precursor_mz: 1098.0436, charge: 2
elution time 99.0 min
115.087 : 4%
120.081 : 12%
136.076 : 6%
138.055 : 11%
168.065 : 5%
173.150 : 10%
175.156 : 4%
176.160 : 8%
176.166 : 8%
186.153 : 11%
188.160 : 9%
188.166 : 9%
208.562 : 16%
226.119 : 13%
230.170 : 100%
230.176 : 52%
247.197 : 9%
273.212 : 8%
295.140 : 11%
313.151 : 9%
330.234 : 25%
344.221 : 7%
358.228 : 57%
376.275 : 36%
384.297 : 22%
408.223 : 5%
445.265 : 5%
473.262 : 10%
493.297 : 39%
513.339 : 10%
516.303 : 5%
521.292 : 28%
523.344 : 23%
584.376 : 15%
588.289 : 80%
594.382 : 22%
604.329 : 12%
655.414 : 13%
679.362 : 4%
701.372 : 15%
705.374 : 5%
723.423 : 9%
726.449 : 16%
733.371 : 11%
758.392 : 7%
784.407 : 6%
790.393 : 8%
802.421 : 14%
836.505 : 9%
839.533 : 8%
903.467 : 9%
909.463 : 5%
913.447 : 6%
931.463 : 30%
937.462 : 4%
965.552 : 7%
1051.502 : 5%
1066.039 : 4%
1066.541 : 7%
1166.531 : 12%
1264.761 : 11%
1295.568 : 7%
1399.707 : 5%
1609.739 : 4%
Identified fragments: 376.28 [y_1 +K[TMT6plex]]; 523.34 [y_2 +F]; 594.38 [y_3 +A]; 723.42 [y_4 +E]; 836.51 [y_5 +L]; 965.55 [y_6 +E]; 358.23 [b_1 +[TMT6plex]-Q]; 521.29 [b_2 +Y]; 604.33 [b_3-CH4SO]; 733.37 [b_4-CH4SO]; 790.39 [b_5-CH4SO]; 937.46 [b_6-CH4SO]; 1051.50 [b_7-CH4SO]; 1166.53 [b_8-CH4SO]; 1295.57 [b_9-CH4SO]; 330.23 [a_1]; 493.30 [a_2]; 1066.04 [prec-CH4SO 2+]; 120.08 [immonium F]; 136.08 [immonium Y]; 230.17 [tag ion]; 1066.54 [prec-CH4SO 2+ M+1]
Proposed peptide: [TMT6plex]-QYM[Oxidation]EGFNDELEAFK[TMT6plex] (very high, 99%)
Mods: a TMT 6/10/11-plex tag on the N-terminus, oxidation on M3 and a TMT 6/10/11-plex tag on K14; Precursor mass error: +3.1 ppm; Matched intensity: 46%; Backbone bonds with an ion: 8 of 13

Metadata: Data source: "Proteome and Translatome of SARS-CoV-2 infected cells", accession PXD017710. The analysed material came from Homo sapiens. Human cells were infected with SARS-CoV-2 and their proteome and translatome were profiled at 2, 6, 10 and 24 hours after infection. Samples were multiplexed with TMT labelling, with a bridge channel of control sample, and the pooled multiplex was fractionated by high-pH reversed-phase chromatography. Recorded for this sample: run type: fraction series; material: cells; fraction: 3. For digestion, trypsin was used. Spectra were acquired by HCD fragmentation; the instrument was Q Exactive HF.